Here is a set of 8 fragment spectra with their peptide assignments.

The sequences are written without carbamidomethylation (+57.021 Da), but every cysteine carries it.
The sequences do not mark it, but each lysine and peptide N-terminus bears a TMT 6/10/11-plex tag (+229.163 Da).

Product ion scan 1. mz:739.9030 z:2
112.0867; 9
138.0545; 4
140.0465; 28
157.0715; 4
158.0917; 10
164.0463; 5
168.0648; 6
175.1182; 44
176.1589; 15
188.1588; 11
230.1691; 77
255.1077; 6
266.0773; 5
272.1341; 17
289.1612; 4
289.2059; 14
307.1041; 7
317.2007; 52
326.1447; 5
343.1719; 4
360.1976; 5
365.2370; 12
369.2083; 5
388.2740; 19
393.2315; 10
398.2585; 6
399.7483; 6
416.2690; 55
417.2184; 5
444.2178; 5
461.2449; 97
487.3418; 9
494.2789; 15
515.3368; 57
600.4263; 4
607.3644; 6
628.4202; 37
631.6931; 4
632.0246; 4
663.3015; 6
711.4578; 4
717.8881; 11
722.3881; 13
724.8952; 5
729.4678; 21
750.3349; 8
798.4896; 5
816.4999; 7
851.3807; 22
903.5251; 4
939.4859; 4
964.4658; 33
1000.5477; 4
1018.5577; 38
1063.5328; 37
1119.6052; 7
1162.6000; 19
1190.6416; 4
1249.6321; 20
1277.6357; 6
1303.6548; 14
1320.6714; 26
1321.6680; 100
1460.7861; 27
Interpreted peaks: 175.1182: y(1)+ | 289.1612: y(2)+ | 360.1976: y(3)+ | 461.2449: y(4)+ | 663.3015: y(6)+ | 750.3349: y(7)+ | 851.3807: y(8)+ | 964.4658: y(9)+ | 1063.5328: y(10)+ | 1162.6000: y(11)+ | 317.2007: b(1)+ | 416.2690: b(2)+ | 515.3368: b(3)+ | 628.4202: b(4)+ | 729.4678: b(5)+ | 816.4999: b(6)+ | 903.5251: b(7)+ | 1018.5577: b(8)+ | 1119.6052: b(9)+ | 1190.6416: b(10)+ | 158.0917: y(1)-NH3+ | 272.1341: y(2)-NH3+ | 343.1719: y(3)-NH3+ | 444.2178: y(4)-NH3+ | 398.2585: b(2)-H2O+ | 711.4578: b(5)-H2O+ | 798.4896: b(6)-H2O+ | 1000.5477: b(8)-H2O+ | 289.2059: a(1)+ | 388.2740: a(2)+ | 487.3418: a(3)+ | 600.4263: a(4)+ | 112.0867: Imm-R-NH3 | 230.1691: whole tag
Top hit: SVVLTSSDTANR (confidence 0.99)
Modified residues: only the fixed ones; Organism: Nematostella vectensis; Measured neutral mass: 1477.791 Da

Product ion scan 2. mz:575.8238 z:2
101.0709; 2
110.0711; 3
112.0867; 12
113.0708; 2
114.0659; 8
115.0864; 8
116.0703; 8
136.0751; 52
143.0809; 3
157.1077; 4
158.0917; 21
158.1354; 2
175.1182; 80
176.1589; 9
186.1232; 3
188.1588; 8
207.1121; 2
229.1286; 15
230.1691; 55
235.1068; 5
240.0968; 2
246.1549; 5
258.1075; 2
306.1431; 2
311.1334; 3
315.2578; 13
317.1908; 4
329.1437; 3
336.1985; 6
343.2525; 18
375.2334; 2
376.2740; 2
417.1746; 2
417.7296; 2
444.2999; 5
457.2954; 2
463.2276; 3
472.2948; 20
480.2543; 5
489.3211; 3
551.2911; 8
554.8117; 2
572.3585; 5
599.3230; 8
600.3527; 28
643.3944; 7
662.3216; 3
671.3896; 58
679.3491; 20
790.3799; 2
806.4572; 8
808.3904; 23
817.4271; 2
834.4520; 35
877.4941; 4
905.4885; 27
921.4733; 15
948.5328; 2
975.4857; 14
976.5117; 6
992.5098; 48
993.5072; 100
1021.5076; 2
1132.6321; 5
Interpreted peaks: 175.1182: y(1)+ | 246.1549: y(2)+ | 317.1908: y(3)+ | 480.2543: y(4)+ | 551.2911: y(5)+ | 679.3491: y(6)+ | 808.3904: y(7)+ | 343.2525: b(1)+ | 472.2948: b(2)+ | 600.3527: b(3)+ | 671.3896: b(4)+ | 834.4520: b(5)+ | 905.4885: b(6)+ | 157.1077: y(1)-H2O+ | 158.0917: y(1)-NH3+ | 229.1286: y(2)-NH3+ | 463.2276: y(4)-NH3+ | 662.3216: y(6)-NH3+ | 790.3799: y(7)-H2O+ | 817.4271: b(5)-NH3+ | 315.2578: a(1)+ | 444.2999: a(2)+ | 572.3585: a(3)+ | 643.3944: a(4)+ | 806.4572: a(5)+ | 877.4941: a(6)+ | 115.0864: internal AA-CO | 143.0809: internal AA | 207.1121: internal AY-CO | 235.1068: internal AY | 240.0968: internal EQ-H2O | 258.1075: internal EQ | 306.1431: internal AYA | 311.1334: internal EQA-H2O | 329.1437: internal EQA | 101.0709: Imm-Q | 112.0867: Imm-R-NH3 | 136.0751: Imm-Y | 230.1691: whole tag
Top hit: LEQAYAAR (confidence 0.99)
Modified residues: only the fixed ones; Organism: Nematostella vectensis; Measured neutral mass: 1149.633 Da

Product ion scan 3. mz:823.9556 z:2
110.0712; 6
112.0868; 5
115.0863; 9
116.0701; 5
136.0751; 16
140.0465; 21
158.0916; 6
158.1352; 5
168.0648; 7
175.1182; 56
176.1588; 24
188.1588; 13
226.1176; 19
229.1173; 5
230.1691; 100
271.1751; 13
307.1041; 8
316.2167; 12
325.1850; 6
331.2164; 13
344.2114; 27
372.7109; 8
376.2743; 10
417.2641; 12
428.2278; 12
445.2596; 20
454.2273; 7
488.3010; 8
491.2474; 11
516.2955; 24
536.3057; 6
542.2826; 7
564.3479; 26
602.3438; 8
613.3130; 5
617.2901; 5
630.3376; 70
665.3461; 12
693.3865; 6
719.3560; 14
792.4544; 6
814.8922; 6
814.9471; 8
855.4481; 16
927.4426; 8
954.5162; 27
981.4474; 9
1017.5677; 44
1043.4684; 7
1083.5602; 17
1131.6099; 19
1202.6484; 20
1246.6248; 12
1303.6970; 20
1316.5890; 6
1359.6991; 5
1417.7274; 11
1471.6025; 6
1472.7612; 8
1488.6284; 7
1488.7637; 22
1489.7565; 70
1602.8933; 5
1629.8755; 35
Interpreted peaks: 175.1182: y(1)+ | 564.3479: y(4)+ | 693.3865: y(5)+ | 792.4544: y(6)+ | 1017.5677: y(8)+ | 1131.6099: y(9)+ | 1202.6484: y(10)+ | 1303.6970: y(11)+ | 344.2114: b(1)+ | 445.2596: b(2)+ | 516.2955: b(3)+ | 630.3376: b(4)+ | 855.4481: b(6)+ | 954.5162: b(7)+ | 1083.5602: b(8)+ | 1246.6248: b(9)+ | 1359.6991: b(10)+ | 158.0916: y(1)-NH3+ | 271.1751: y(2)-NH3+ | 428.2278: b(2)-NH3+ | 613.3130: b(4)-NH3+ | 316.2167: a(1)+ | 417.2641: a(2)+ | 488.3010: a(3)+ | 602.3438: a(4)+ | 814.9471: parent-H2O++ | 226.1176: internal PQ | 229.1173: internal VE | 325.1850: internal PQV | 454.2273: internal PQVE | 617.2901: internal PQVEY | 112.0868: Imm-R-NH3 | 136.0751: Imm-Y | 230.1691: whole tag
Top hit: NTANPQVEYIIR (confidence 0.99)
Modified residues: only the fixed ones; Organism: Nematostella vectensis; Measured neutral mass: 1645.897 Da

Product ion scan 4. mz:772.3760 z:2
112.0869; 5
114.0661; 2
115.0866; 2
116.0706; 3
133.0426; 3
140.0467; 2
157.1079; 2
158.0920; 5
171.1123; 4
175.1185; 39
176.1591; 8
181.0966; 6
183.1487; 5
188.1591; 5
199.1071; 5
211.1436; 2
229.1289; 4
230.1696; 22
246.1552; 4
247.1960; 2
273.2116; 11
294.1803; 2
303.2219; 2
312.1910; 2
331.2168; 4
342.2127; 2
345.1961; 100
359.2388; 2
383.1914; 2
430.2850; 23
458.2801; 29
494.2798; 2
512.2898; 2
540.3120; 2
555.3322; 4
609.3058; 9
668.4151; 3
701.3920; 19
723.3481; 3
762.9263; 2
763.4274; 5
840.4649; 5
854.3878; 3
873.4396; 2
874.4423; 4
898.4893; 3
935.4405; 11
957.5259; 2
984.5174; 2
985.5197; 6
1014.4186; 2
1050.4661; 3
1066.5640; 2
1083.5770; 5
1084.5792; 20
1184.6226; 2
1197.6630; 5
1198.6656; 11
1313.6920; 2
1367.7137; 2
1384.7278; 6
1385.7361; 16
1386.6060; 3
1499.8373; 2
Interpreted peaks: 175.1185: y(1)+ | 935.4405: y(7)+ | 1050.4661: y(8)+ | 331.2168: b(1)+ | 494.2798: b(2)+ | 609.3058: b(3)+ | 723.3481: b(4)+ | 854.3878: b(5)+ | 1014.4186: b(6)+ | 157.1079: y(1)-H2O+ | 158.0920: y(1)-NH3+ | 303.2219: a(1)+ | 112.0869: Imm-R-NH3 | 133.0426: Imm-C(cam) | 230.1696: whole tag
Top hit: TYDNMCLLER (confidence 0.99)
Modified residues: only the fixed ones; Organism: Nematostella vectensis; Measured neutral mass: 1542.737 Da

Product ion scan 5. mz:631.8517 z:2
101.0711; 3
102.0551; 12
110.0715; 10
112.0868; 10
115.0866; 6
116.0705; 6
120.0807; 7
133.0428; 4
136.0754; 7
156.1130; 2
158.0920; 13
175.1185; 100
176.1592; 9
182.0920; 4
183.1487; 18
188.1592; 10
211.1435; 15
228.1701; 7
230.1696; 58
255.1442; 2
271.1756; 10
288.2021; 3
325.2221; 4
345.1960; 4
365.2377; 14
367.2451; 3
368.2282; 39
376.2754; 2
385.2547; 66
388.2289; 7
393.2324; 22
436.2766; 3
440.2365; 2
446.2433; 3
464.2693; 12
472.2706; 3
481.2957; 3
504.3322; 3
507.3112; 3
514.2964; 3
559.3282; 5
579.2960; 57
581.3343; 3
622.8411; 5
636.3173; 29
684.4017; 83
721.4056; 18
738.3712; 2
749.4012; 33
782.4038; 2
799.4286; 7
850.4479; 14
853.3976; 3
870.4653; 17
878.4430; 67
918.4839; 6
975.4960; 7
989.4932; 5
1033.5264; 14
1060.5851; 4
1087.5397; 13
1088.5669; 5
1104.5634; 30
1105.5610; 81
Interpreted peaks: 175.1185: y(1)+ | 288.2021: y(2)+ | 385.2547: y(3)+ | 514.2964: y(4)+ | 684.4017: y(6)+ | 799.4286: y(7)+ | 870.4653: y(8)+ | 393.2324: b(1)+ | 464.2693: b(2)+ | 579.2960: b(3)+ | 636.3173: b(4)+ | 749.4012: b(5)+ | 878.4430: b(6)+ | 975.4960: b(7)+ | 158.0920: y(1)-NH3+ | 271.1756: y(2)-NH3+ | 367.2451: y(3)-H2O+ | 368.2282: y(3)-NH3+ | 782.4038: y(7)-NH3+ | 365.2377: a(1)+ | 436.2766: a(2)+ | 721.4056: a(5)+ | 850.4479: a(6)+ | 622.8411: parent-H2O++ | 183.1487: internal PL-CO | 211.1435: internal PL | 102.0551: Imm-E | 112.0868: Imm-R-NH3 | 136.0754: Imm-Y | 230.1696: whole tag
Top hit: YADGLEPLR (confidence 0.99)
Modified residues: only the fixed ones; Organism: Nematostella vectensis; Measured neutral mass: 1261.689 Da

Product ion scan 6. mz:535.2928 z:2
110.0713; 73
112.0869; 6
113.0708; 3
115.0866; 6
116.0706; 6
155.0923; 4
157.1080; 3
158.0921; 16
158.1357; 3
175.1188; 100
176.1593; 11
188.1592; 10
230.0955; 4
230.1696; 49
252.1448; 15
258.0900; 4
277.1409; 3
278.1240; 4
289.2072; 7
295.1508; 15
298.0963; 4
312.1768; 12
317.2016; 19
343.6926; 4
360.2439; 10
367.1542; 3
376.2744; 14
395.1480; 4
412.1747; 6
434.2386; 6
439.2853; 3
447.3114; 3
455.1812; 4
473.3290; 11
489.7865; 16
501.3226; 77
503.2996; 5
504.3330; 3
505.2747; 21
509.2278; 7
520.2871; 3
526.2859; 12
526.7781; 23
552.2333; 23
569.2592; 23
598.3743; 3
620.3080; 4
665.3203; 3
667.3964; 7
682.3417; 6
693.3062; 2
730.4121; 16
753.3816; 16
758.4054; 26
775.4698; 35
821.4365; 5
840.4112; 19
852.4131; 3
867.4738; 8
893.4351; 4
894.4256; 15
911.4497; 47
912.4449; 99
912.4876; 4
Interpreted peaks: 175.1188: y(1)+ | 312.1768: y(2)+ | 569.2592: y(4)+ | 682.3417: y(5)+ | 753.3816: y(6)+ | 317.2016: b(1)+ | 501.3226: b(3)+ | 598.3743: b(4)+ | 758.4054: b(5)+ | 157.1080: y(1)-H2O+ | 158.0921: y(1)-NH3+ | 295.1508: y(2)-NH3+ | 455.1812: y(3)-NH3+ | 552.2333: y(4)-NH3+ | 665.3203: y(5)-NH3+ | 289.2072: a(1)+ | 360.2439: a(2)+ | 473.3290: a(3)+ | 730.4121: a(5)+ | 526.2859: parent-H2O++ | 526.7781: parent-NH3++ | 230.0955: internal PC-CO | 258.0900: internal PC | 298.0963: internal CH | 395.1480: internal PCH | 110.0713: Imm-H | 112.0869: Imm-R-NH3 | 230.1696: whole tag
Top hit: SALPCHR (confidence 0.99)
Modified residues: only the fixed ones; Organism: Nematostella vectensis; Measured neutral mass: 1068.571 Da

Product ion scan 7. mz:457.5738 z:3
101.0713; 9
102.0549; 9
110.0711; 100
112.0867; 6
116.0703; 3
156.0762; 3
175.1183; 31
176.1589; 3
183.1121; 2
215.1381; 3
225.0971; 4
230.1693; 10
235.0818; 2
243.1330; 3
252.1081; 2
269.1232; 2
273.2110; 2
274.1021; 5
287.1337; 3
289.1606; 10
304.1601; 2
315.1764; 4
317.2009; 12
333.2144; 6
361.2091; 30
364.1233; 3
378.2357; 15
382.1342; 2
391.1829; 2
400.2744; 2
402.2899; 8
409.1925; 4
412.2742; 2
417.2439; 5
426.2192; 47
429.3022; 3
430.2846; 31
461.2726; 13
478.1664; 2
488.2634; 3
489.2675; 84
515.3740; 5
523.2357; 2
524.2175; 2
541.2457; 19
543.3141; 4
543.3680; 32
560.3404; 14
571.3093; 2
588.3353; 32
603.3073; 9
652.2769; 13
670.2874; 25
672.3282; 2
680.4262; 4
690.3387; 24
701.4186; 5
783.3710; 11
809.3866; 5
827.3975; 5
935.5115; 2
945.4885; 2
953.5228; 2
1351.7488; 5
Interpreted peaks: 175.1183: y(1)+ | 289.1606: y(2)+ | 426.2192: y(3)+ | 541.2457: y(4)+ | 670.2874: y(5)+ | 783.3710: y(6)+ | 361.2091: b(1)+ | 489.2675: b(2)+ | 588.3353: b(3)+ | 701.4186: b(4)+ | 945.4885: b(6)+ | 409.1925: y(3)-NH3+ | 523.2357: y(4)-H2O+ | 524.2175: y(4)-NH3+ | 652.2769: y(5)-H2O+ | 571.3093: b(3)-NH3+ | 333.2144: a(1)+ | 461.2726: a(2)+ | 560.3404: a(3)+ | 215.1381: internal LE-CO | 243.1330: internal LE | 252.1081: internal HN | 364.1233: internal EDH-H2O | 382.1342: internal EDH | 101.0713: Imm-Q | 102.0549: Imm-E | 110.0711: Imm-H | 112.0867: Imm-R-NH3 | 230.1693: whole tag
Top hit: MQVLEDHNR (confidence 0.99)
Modified residues: only the fixed ones; Organism: Nematostella vectensis; Measured neutral mass: 1369.700 Da

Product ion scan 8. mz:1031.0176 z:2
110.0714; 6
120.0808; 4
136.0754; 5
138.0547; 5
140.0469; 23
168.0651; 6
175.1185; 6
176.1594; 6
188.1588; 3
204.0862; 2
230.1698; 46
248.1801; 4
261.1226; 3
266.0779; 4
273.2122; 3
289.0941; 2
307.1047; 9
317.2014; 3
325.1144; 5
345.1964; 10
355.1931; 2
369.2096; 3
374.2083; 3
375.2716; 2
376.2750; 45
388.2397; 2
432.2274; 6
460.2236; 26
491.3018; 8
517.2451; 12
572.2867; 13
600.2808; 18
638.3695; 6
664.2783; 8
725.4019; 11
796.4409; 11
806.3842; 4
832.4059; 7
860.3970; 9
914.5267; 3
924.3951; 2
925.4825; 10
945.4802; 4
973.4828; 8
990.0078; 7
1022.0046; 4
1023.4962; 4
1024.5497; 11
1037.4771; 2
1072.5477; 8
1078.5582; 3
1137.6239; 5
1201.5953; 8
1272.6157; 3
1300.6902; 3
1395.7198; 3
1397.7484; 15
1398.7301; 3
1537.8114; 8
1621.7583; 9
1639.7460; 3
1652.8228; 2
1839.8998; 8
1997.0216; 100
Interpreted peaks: 376.2750: y(1)+ | 491.3018: y(2)+ | 638.3695: y(3)+ | 725.4019: y(4)+ | 796.4409: y(5)+ | 925.4825: y(6)+ | 1024.5497: y(7)+ | 1137.6239: y(8)+ | 1300.6902: y(9)+ | 1397.7484: y(10)+ | 345.1964: b(1)+ | 460.2236: b(2)+ | 517.2451: b(3)+ | 664.2783: b(4)+ | 924.3951: b(6)+ | 1037.4771: b(7)+ | 1537.8114: y(12)-CH4SO+ | 1652.8228: y(13)-CH4SO+ | 600.2808: b(4)-CH4SO+ | 860.3970: b(6)-CH4SO+ | 973.4828: b(7)-CH4SO+ | 1072.5477: b(8)-CH4SO+ | 1201.5953: b(9)-CH4SO+ | 1621.7583: b(13)-CH4SO+ | 317.2014: a(1)+ | 432.2274: a(2)+ | 1022.0046: parent-H2O++ | 374.2083: internal PYL | 120.0808: Imm-F | 136.0754: Imm-Y | 230.1698: whole tag
Top hit: DDGM[+15.9949]PYLVEASFDK (confidence 0.99)
Modified residues: oxidation on M4; Organism: Nematostella vectensis; Measured neutral mass: 2060.021 Da

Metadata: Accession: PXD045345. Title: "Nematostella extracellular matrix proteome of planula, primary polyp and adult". Organism of origin: Nematostella vectensis. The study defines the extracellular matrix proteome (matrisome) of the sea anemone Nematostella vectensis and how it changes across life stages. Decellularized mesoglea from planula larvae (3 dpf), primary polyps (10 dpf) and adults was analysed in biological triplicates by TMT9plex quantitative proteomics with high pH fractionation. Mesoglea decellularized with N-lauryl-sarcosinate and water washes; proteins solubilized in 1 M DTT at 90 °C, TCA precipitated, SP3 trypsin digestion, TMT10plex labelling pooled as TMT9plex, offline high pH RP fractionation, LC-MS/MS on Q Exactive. The proteins had been digested by trypsin. Measured on Q Exactive.